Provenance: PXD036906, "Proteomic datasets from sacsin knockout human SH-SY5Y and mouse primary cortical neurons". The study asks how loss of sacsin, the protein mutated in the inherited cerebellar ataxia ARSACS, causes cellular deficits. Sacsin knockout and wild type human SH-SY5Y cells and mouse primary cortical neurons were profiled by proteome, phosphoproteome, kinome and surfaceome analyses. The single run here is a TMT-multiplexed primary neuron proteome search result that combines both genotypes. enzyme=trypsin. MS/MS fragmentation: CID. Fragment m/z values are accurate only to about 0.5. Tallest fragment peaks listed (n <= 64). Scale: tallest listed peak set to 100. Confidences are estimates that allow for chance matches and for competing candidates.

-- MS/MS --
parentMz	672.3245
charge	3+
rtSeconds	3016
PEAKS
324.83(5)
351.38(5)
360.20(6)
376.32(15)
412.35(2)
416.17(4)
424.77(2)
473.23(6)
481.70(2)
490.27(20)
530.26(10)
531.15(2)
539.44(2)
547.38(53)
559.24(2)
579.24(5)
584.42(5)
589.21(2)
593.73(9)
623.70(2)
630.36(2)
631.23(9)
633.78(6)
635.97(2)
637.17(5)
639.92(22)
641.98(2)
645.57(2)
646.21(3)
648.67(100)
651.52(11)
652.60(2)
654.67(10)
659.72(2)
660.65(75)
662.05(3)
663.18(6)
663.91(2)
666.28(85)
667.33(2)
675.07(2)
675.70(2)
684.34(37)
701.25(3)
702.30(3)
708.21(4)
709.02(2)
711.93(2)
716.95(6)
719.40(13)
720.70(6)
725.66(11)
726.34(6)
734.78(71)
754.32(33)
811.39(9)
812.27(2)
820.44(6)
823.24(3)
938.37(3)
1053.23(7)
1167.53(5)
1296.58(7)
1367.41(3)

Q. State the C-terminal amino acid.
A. Lysine (K)

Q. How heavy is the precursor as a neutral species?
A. 2013.952 Da, calculated as (m/z − 1.00728) × 3.

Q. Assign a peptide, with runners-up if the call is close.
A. (tmt)-SVYEDDDNEATGNK(tmt)
Estimated probability: 0.99
Not ruled out: none in contention

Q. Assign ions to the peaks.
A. 324.83 = y4^2; 360.20 = y5^2; 376.32 = y1; 416.17 = b2; 424.77 = y6^2; 481.70 = y7^2; 490.27 = y2; 530.26 = y3-NH3 or y8-H2O^2; 547.38 = y3; 579.24 = b3; 584.42 = b8^2; 631.23 = y4-NH3; 639.92 = b9-H2O^2; 648.67 = b9^2 or y4; 654.67 = y10^2; 666.28 = p-H2O^3; 684.34 = b10^2; 708.21 = b4; 709.02 = b4 isotope; 719.40 = y5; 725.66 = b11-H2O^2; 734.78 = b11^2; 754.32 = b12-H2O^2; 811.39 = b13-H2O^2; 820.44 = b13^2; 823.24 = b5; 938.37 = b6; 1167.53 = b8; 1296.58 = b9

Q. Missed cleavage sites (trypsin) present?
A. No missed cleavages.

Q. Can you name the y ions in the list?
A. y1, y2, y3, y4, y5, y6, y7 and y10.

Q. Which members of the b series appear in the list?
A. b2, b3, b4, b5, b6, b8, b9, b10, b11 and b13.